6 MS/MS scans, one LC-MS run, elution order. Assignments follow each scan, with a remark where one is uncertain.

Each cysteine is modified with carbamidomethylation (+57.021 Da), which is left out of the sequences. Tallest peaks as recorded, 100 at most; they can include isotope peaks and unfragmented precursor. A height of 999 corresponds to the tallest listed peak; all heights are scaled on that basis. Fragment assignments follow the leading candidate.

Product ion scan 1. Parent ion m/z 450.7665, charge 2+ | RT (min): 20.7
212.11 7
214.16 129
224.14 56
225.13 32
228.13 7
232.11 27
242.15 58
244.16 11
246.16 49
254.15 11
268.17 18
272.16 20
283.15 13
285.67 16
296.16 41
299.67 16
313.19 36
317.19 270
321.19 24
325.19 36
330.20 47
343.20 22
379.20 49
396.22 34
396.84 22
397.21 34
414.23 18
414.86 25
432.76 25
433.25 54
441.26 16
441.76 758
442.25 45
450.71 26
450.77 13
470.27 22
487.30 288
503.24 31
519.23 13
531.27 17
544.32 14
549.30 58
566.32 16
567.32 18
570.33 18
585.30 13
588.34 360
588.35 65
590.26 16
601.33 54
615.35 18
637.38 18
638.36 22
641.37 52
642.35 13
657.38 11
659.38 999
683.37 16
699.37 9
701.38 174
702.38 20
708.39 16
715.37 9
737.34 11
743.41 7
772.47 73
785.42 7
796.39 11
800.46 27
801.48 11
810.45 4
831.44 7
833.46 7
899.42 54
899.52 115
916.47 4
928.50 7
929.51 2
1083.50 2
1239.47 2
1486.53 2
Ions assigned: -
Top candidate: unknown

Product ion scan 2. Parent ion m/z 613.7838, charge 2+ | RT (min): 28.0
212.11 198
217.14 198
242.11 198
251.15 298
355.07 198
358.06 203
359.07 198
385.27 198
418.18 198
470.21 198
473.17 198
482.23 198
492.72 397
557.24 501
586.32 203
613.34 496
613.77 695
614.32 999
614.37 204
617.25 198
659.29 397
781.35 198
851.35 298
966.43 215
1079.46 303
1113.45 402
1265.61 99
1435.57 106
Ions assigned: -
Top candidate: none found

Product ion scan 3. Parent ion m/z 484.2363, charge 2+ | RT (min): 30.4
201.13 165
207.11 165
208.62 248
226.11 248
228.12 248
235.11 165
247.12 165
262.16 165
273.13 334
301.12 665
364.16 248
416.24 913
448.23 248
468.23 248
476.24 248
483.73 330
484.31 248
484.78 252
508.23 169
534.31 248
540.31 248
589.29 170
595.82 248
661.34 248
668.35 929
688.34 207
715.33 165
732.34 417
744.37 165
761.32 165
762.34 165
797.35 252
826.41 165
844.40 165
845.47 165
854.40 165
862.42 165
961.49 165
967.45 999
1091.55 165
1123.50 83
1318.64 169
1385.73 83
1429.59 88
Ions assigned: -
Top candidate: unassigned

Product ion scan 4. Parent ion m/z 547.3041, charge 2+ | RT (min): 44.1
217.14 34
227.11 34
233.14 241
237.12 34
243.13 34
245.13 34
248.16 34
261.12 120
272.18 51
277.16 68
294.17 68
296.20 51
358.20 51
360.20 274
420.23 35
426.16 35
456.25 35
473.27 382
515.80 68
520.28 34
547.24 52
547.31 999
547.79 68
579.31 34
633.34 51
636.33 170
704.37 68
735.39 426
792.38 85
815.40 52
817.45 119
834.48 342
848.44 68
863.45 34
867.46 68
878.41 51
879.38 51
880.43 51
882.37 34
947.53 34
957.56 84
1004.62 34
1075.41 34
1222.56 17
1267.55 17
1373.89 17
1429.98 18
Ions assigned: -
Top candidate: unknown

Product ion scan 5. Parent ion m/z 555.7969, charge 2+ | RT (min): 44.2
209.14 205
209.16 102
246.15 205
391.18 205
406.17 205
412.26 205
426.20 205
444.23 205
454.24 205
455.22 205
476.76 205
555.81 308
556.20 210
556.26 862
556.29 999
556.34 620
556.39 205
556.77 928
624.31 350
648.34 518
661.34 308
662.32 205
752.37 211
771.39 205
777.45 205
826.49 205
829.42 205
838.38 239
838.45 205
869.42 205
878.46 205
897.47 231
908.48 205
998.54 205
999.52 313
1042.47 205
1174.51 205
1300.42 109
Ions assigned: -
Top candidate: no confident match

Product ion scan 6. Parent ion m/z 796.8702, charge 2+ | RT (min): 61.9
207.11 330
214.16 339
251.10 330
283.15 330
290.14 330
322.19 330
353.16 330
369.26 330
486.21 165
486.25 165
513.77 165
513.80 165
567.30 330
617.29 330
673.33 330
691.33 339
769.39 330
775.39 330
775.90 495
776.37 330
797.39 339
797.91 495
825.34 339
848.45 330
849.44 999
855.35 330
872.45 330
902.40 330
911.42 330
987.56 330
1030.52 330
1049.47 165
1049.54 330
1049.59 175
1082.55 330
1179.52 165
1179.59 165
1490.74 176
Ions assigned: -
Top candidate: not identified

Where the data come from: The sample was taken from Oncorhynchus mykiss. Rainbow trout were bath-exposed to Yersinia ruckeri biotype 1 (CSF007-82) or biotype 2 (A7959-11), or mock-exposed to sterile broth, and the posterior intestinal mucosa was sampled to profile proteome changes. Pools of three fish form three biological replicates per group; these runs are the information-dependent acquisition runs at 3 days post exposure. Recorded for this sample: material: posterior intestinal mucosa; treatment: mock exposure (sterile tryptic soya broth); time: 3 days post exposure; extract: FASP tryptic digest. The proteins underwent trypsin digestion. The peptides were measured on TripleTOF 5600.